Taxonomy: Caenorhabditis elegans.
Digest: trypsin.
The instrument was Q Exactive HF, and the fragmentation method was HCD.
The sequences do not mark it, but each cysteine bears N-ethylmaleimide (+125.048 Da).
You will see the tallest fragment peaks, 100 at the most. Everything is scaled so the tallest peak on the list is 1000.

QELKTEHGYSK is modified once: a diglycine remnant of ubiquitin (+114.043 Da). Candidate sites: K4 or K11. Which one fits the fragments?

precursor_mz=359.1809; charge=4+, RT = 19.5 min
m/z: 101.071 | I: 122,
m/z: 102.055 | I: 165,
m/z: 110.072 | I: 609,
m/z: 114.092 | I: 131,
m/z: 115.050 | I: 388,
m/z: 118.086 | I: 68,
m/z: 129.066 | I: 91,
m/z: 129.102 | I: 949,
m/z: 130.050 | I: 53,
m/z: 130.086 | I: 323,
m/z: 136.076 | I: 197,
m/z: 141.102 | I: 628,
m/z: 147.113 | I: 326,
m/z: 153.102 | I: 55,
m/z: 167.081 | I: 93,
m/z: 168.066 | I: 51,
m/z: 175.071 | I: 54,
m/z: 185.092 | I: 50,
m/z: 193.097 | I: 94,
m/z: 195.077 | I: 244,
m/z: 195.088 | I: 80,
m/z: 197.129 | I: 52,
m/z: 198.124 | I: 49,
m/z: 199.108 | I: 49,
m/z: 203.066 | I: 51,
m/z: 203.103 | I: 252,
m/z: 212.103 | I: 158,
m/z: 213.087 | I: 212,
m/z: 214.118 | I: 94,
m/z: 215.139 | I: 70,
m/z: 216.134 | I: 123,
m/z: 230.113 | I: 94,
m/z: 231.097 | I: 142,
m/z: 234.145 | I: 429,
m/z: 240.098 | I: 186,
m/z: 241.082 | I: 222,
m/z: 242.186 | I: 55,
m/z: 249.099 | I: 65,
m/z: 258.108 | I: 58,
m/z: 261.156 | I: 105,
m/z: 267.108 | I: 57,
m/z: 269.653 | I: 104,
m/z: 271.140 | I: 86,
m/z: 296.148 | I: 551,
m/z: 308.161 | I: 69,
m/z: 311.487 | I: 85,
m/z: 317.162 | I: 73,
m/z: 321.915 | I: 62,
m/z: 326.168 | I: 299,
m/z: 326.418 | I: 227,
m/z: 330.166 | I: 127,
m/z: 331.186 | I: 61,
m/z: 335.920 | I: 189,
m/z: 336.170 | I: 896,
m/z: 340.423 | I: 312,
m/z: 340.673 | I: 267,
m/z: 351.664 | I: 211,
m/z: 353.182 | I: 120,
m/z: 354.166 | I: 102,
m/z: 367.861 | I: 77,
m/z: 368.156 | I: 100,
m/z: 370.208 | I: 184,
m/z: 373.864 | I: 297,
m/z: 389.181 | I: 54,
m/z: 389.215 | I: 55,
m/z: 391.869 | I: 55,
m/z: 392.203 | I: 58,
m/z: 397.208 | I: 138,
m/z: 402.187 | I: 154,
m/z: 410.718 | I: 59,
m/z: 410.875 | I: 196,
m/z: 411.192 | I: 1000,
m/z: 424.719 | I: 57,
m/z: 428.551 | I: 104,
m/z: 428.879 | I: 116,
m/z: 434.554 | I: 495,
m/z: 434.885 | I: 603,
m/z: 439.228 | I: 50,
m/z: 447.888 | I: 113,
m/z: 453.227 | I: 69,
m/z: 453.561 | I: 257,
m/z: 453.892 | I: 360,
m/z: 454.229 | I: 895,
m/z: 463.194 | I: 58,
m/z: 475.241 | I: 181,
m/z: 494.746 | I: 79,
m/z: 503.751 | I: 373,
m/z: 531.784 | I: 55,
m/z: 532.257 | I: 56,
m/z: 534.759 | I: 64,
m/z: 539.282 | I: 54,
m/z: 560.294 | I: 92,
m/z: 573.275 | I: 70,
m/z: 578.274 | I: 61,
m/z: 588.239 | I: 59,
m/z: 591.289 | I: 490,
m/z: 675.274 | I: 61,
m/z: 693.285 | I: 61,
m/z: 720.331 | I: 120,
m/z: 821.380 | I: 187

y_5^2 at 296.148, y_7^2 at 411.192 and y_4 at 454.229 can be explained by K4 but not by K11. site: K4 | peptide: QELK[GG]TEHGYSK.

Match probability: 0.99
Annotated peaks: 411.192 y_7^2, 129.102 y_1-18, 454.229 y_4, 110.072 immonium H, 296.148 y_5^2, 591.289 y_5, 234.145 y_2, 147.113 y_1, 130.086 y_1-17, 241.082 b_2-17, 351.664 y_6-18^2, 136.076 immonium Y, 821.380 y_7, 240.098 b_2-18, 102.055 immonium E, 402.187 y_7-18^2, 397.208 y_3, 216.134 y_2-18, 101.071 a_1, 720.331 y_6, 353.182 b_3-18, 354.166 b_3-17, 368.156 int TEH, 230.113 a_2, 573.275 y_5-18, 258.108 b_2, 532.257 y_8^2, 199.108 y_3^2